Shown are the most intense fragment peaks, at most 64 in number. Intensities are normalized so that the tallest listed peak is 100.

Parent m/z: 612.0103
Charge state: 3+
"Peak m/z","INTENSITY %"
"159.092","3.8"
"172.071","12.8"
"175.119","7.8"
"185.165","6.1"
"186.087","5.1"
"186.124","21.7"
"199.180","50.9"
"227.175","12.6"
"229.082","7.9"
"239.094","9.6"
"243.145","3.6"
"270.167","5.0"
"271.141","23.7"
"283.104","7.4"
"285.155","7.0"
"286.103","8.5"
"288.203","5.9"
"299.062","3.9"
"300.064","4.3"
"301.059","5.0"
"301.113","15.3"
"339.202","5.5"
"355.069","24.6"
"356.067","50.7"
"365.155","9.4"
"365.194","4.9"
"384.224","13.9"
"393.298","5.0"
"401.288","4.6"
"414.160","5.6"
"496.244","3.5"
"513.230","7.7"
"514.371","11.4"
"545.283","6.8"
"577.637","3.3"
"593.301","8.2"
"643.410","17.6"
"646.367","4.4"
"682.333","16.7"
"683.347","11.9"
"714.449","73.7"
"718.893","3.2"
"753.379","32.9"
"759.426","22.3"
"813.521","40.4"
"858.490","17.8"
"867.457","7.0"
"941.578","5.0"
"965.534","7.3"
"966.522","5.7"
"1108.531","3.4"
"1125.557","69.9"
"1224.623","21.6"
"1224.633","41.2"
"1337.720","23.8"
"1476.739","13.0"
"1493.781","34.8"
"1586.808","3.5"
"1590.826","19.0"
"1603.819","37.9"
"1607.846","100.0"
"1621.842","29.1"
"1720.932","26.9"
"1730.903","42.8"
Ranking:
1) LLGNVLVC[+57.0215]VLAHH[+57.0215]FGK: tentative, 45%
2) LLGNVLVC[+57.0215]VLAHHFGK[+57.0215]: speculative, 30%
3) anything else: speculative, 25%
Positional isomers that this scan does not fully resolve.
Assigned peaks, assuming the first: 186.124 y2-H2O; 199.180 a2; 227.175 b2; 271.141 int GNV; 285.155 int LGN; 384.224 int LGNV; 545.283 y4; 682.333 y5; 718.893 y12^2; 753.379 y6; 965.534 y8; 1108.531 y9-NH3; 1125.557 y9; 1224.633 y10; 1337.720 y11; 1590.826 y14-NH3; 1607.846 y14; 1720.932 y15

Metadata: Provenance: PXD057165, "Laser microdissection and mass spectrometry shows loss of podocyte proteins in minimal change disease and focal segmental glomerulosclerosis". The sample was taken from Homo sapiens. FFPE kidney sections on PEN slides, deparaffinized; glomeruli laser-microdissected; proteins extracted by heating at 98°C in Tris/zwittergent, reduced with TCEP, alkylated with iodoacetamide, digested with trypsin/LysC; label-free LC-MS/MS on Q Exactive. The sample: material: kidney glomeruli (laser-microdissected, FFPE biopsy); clinical group: membranous nephropathy. Digestion enzyme: trypsin. What were the spectra measured on? Q Exactive.